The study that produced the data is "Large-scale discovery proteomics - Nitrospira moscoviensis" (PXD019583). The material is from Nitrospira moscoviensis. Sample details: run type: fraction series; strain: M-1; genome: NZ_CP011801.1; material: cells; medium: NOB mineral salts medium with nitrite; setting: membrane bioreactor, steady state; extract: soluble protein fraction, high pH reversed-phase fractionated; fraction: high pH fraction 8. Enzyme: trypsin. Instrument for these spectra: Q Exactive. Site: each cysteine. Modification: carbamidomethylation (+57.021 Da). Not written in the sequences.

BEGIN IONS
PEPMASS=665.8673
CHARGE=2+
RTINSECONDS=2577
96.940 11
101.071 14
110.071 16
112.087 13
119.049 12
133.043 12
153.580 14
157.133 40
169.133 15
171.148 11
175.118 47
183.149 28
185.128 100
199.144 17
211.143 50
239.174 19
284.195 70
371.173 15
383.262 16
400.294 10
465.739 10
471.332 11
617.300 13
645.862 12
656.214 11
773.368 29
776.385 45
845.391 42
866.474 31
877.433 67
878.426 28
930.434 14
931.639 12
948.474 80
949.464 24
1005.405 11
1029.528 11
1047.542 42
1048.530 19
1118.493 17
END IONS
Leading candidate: ALVVATGSGTELGR
Confidence: 90%
Mods: none | Precursor mass error: -3.9 ppm | Intensity explained: 54% | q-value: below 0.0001 | Source protein: Calcium-transporting ATPase (yloB, A0A0K2GI47) | Residues: 216-229 | Species: Nitrospira moscoviensis | Measured neutral mass: 1329.720 Da | Order not fixed by the main ion series: A1-L2, G7-G13
Ions assigned: 175.118 y1, 776.385 y8, 877.433 y9, 948.474 y10, 1047.542 y11, 185.128 b2, 284.195 b3, 383.262 b4, 465.739 y10-18^2, 1029.528 y11-18, 157.133 a2, 171.148 VV-28 internal, 199.144 VV internal, 112.087 R-17 immonium